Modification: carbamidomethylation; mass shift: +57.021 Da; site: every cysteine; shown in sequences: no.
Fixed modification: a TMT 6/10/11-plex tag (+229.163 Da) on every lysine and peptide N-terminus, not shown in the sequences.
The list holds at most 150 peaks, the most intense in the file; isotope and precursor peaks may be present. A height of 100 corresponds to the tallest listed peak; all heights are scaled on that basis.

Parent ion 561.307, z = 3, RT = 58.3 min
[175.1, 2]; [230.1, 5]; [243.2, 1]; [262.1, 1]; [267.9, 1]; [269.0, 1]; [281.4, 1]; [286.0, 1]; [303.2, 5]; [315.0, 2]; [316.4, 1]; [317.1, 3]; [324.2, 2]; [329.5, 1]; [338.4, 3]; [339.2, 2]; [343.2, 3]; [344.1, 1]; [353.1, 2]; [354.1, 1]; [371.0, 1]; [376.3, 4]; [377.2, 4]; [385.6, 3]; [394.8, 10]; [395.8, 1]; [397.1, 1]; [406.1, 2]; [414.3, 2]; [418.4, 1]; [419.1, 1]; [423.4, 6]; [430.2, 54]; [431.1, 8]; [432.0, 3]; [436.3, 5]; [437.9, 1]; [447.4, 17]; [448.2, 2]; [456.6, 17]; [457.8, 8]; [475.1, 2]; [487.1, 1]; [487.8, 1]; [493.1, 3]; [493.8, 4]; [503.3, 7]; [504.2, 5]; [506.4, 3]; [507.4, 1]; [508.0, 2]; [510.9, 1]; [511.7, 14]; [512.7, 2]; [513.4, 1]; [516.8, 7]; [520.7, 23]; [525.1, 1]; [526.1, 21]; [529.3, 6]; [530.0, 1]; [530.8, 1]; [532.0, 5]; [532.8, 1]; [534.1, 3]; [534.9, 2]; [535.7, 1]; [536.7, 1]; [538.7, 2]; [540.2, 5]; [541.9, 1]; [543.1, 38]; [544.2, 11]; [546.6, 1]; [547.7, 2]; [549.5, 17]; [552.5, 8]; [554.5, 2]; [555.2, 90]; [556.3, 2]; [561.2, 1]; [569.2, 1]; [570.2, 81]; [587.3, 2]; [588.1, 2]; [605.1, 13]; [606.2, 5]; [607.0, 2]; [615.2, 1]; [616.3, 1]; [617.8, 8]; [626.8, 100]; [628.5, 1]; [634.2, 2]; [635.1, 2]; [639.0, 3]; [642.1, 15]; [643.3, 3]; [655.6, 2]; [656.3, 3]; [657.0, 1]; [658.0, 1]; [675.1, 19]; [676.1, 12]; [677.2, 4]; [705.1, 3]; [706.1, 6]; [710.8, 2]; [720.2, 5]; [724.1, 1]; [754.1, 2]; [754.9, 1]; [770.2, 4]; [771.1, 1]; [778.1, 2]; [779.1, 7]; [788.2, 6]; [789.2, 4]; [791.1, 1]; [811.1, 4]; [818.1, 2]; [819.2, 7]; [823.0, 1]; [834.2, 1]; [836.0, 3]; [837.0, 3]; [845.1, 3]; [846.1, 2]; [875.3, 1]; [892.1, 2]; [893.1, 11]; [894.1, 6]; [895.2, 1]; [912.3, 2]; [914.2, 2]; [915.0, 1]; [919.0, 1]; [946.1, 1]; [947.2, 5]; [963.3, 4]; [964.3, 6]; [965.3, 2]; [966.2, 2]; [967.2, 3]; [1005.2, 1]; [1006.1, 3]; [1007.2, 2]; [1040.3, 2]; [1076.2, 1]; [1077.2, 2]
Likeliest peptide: SPPGAGDTQVLPASR 99%
Modifications: only the fixed ones
Monoisotopic mass: 1680.8998 Da
Share of listed intensity explained: 57%
Bond coverage: 8 of 14
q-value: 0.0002
Measured neutral mass: 1680.899 Da
Residues whose order the peaks leave open: P2-G6, A13-R15
Peak annotations:
| m/z | ion |
|---|---|
| 317.1 | b1 |
| 385.6 | y7 2+ |
| 430.2 | y4 |
| 431.1 | y4 13C |
| 436.3 | y8 2+ |
| 456.6 | b8 2+ |
| 493.8 | y9 2+ |
| 511.7 | b9-H2O 2+ |
| 520.7 | b9 2+ |
| 526.1 | y5-NH3 |
| 543.1 | y5 |
| 544.2 | y5 13C |
| 555.2 | precursor-H2O 3+ |
| 570.2 | b10 2+ |
| 626.8 | b11 2+ |
| 642.1 | y6 |
| 643.3 | y6 13C |
| 675.1 | b12 2+ |
| 770.2 | y7 |
| 771.1 | y7 13C |
| 912.3 | b8 |

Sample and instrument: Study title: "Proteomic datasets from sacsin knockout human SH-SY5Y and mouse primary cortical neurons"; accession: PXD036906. Sample species: Mus musculus. The digestion used trypsin. Ions fragmented via CID. Fragment m/z values are accurate only to about 0.5.